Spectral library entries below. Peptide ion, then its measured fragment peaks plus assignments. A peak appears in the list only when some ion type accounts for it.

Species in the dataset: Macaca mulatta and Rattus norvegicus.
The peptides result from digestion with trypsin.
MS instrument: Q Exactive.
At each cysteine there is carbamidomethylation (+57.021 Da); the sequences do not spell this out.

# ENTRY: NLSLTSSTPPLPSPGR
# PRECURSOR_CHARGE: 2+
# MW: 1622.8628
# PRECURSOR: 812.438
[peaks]
175.119 20 (y1)
200.139 29 (a2)
228.133 38 (b2)
297.155 32 (b3-H2O)
315.165 12 (b3)
329.192 10 (y3)
410.239 5 (b4-H2O)
513.276 40 (y5)
723.412 6 (y7)
820.466 100 (y8)
921.514 13 (y9)
1008.544 20 (y10)
1095.582 25 (y11)
1196.628 34 (y12)
1309.696 17 (y13)
1396.733 17 (y14)
//
Estimated confidence: 99%

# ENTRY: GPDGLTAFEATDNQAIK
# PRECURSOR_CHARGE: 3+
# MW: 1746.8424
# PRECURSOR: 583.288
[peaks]
127.086 36 (a2)
129.102 20 (y1-H2O)
130.086 24 (y1-NH3)
147.112 39 (y1)
155.081 17 (b2)
173.091 13 (int(TA))
249.122 14 (int(FE-CO))
260.196 16 (y2)
270.106 16 (b3)
277.117 13 (int(FE))
327.129 12 (b4)
331.234 12 (y3)
412.219 12 (a5)
429.174 17 (int(DNQA))
440.214 17 (b5)
573.336 23 (y5)
594.285 22 (b7-H2O)
612.295 41 (b7)
688.363 100 (y6)
759.368 15 (b8)
789.406 100 (y7)
842.430 24 (y8-H2O)
860.443 94 (y8)
971.469 16 (y9-H2O)
989.481 21 (y9)
//
Estimated confidence: 99%

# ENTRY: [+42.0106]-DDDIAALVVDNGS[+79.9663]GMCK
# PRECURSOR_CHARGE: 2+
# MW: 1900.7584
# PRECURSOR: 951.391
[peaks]
147.112 8 (y1)
158.044 6 (b1)
231.060 17 (int(DD))
273.071 7 (b2)
388.096 46 (b3)
473.186 25 (a4)
501.180 79 (b4)
572.217 100 (b5)
643.256 67 (b6)
756.334 17 (b7)
833.262 42 (y7)
930.280 7 (y8-H2O)
948.283 22 (y8)
1047.348 32 (y9)
1146.426 27 (y10)
1259.515 10 (y11)
1401.587 9 (y13)
//
Estimated confidence: 99%